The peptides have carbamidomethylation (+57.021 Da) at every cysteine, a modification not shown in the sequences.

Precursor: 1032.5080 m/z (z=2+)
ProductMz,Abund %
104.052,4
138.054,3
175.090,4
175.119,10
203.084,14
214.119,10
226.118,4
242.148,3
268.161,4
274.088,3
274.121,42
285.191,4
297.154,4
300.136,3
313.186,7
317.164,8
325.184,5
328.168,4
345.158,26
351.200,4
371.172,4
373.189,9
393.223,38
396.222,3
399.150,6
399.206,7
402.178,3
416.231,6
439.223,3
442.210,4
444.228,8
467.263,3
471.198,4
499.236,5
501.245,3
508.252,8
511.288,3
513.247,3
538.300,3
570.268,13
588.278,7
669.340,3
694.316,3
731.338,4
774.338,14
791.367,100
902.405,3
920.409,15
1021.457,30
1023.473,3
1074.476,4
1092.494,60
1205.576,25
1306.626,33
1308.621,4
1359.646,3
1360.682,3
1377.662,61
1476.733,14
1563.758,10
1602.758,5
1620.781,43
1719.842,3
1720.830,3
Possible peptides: {"MAAAVGSVATLATEPGEDAFR": "very high"}
Molecular formula: C88H142N24O31S; Calculated monoisotopic mass: 2062.9994 Da; Mass error: +1.0 ppm; Bond coverage: 17 of 20; Order taken from the database: M1-A2, G16-E17, A19-F20
Fragment matches: 175.12 y1, 393.22 y3, 508.25 y4, 694.32 y6, 791.37 y7, 920.41 y8, 1021.46 y9, 1092.49 y10, 1205.58 y11, 1306.63 y12, 1377.66 y13, 1476.73 y14, 1563.76 y15, 1620.78 y16, 1719.84 y17, 203.08 b2, 274.12 b3, 345.16 b4, 444.23 b5, 501.25 b6, 588.28 b7, 774.34 y7-NH3, 902.41 y8-H2O, 1074.48 y10-H2O, 1359.65 y13-H2O, 1602.76 y16-H2O, 570.27 b7-H2O, 669.34 b8-H2O, 175.09 a2, 317.16 a4, 416.23 a5, 214.12 int AAA, 242.15 int AAV, 313.19 int AAAV, 399.15 int PGED, 104.05 imm. M

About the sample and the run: The study provides deep proteomes of cell line models used in SARS-CoV-2 research (Calu-3, Caco-2, ACE2-transfected A549, Vero E6) and follows proteome changes upon SARS-CoV-2 infection of Vero E6 cells. It also builds spectral libraries for DIA and PRM assays of viral proteins. The sample: material: cells. The protein sample was treated with trypsin for digestion. The spectra were recorded on Orbitrap Fusion Lumos.